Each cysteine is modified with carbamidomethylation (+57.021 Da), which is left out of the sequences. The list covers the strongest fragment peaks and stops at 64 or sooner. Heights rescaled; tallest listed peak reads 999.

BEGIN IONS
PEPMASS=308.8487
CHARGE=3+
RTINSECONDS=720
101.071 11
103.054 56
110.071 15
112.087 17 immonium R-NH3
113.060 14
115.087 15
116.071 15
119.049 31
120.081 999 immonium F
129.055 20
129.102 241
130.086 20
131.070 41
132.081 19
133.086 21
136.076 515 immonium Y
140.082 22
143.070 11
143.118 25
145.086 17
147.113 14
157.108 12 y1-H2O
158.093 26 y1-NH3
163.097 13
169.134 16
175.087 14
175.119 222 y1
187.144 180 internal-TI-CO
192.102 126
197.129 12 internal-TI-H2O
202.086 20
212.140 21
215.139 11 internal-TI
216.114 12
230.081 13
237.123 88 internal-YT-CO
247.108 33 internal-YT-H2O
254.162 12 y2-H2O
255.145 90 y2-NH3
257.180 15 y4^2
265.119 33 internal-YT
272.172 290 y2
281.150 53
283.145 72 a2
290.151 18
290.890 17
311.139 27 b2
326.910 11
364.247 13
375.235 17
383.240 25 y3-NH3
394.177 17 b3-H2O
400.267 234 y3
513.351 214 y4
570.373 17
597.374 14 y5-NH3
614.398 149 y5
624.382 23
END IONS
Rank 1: FYTIKPR [near certain, 99%]
Modified residues: none; Chemical formula: C45H69N11O10; Calculated mass: 923.5229 Da; Mass error: +1.5 ppm; Share of listed intensity explained: 77%; Protein match: Lethal (3) 72Dn, isoform B (l(3)72Dn, M9PFG1); Residues: 22-28; Neutral mass: 923.524 Da

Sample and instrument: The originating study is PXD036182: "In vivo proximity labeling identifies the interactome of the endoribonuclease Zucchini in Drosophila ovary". This sample is of Drosophila melanogaster origin. Conditions of this sample: material: ovary; extract: streptavidin-enriched biotinylated peptides. Digestion was done with trypsin. The peptide ions were fragmented by HCD; the mass spectrometer was Orbitrap Eclipse.